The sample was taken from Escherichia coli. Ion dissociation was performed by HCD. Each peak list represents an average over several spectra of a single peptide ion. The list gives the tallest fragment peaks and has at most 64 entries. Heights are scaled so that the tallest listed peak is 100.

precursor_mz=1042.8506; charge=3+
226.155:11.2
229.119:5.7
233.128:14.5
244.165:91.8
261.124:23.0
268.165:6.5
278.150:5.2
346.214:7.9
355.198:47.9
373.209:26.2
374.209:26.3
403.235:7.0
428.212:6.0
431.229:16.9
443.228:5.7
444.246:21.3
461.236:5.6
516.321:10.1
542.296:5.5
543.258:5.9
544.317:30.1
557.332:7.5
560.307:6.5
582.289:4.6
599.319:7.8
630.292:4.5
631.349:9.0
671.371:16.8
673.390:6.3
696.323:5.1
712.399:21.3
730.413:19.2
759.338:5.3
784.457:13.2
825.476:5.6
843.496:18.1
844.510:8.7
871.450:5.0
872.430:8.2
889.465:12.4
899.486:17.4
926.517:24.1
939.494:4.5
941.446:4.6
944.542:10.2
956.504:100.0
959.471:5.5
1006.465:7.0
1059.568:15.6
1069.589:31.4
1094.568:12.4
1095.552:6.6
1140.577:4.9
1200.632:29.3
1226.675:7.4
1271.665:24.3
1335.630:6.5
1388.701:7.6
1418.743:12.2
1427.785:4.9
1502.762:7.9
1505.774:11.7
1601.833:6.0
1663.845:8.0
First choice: PYISVLTDP(ox)TM(ox)GGVSASFAMLGDLNIAEPK
Assignment confidence: almost certain
Cleavages seen: 20 of 29; Protein's organism: Escherichia coli
Peak assignments: 244.165 [y2 +PK] | 373.209 [y3 +E] | 444.246 [y4 +A] | 557.332 [y5 +I] | 671.371 [y6 +N] | 784.457 [y7 +L] | 899.486 [y8 +D] | 956.504 [y9 +G] | 1069.589 [y10 +L] | 1200.632 [y11 +M] | 1271.665 [y12 +A] | 1418.743 [y13 +F] | 1505.774 [y14 +S] | 1663.845 [y16 +SA] | 261.124 [b2 +PY] | 374.209 [b3 +I] | 461.236 [b4 +S] | 560.307 [b5 +V] | 673.390 [b6 +L] | 889.465 [b8 +TD] | 226.155 [y2-H2O] | 355.198 [y3-H2O] | 443.228 [b4-H2O] | 542.296 [b5-H2O] | 871.450 [b8-H2O] | 233.128 [a2] | 346.214 [a3] | 229.119 [internal-DL] | 428.212 [internal-NIAE]